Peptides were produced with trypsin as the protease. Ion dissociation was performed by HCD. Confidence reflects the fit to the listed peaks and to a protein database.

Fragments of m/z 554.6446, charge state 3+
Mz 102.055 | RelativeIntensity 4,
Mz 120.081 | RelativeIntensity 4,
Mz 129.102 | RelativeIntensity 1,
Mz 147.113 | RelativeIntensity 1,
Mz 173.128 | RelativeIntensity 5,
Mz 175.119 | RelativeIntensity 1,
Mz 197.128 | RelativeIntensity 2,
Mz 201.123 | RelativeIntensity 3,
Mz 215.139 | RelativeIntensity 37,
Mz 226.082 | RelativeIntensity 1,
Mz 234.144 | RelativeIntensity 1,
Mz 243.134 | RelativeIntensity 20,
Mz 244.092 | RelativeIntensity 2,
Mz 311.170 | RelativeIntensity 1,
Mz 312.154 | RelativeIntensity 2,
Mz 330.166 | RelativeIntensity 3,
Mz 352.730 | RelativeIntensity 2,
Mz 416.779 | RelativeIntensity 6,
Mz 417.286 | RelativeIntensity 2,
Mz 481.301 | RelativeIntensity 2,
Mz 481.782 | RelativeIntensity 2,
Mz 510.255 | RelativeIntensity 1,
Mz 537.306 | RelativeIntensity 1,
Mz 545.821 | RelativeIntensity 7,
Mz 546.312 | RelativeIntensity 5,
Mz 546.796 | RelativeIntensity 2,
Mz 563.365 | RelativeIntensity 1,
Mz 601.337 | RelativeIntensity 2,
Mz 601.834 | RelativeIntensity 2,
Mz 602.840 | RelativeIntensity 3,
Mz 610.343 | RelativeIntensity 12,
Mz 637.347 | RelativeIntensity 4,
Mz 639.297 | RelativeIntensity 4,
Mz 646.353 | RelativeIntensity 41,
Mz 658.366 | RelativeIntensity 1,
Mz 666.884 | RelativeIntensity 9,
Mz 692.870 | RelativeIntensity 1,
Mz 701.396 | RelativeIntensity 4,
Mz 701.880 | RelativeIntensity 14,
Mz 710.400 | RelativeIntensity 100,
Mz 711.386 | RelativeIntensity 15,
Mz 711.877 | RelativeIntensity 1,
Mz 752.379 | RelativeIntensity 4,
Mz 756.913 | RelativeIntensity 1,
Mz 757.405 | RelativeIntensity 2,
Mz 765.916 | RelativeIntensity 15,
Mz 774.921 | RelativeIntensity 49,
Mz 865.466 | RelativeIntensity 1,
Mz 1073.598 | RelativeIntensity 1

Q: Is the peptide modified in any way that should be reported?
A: No, there is none to report.

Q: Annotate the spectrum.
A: 102.055 = immonium E | 120.081 = immonium F | 129.102 = y1-H2O | 147.113 = y1 | 173.128 = internal-SL-CO | 201.123 = internal-SL | 215.139 = a2 | 243.134 = b2 | 312.154 = b3-H2O | 330.166 = b3 | 416.779 = y6++ | 481.301 = y7++ | 537.306 = y8-NH3++ | 545.821 = y8++ | 563.365 = y4 | 601.337 = y9-H2O++ | 601.834 = y9-NH3++ | 610.343 = y9++ | 658.366 = y10-NH3++ | 666.884 = y10++ | 701.396 = y11-H2O++ | 701.880 = y11-NH3++ | 710.400 = y11++ | 765.916 = y12-H2O++ | 774.921 = y12++

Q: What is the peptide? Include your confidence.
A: IESLEEEIRFLRK
Reliability: high
Other contenders: -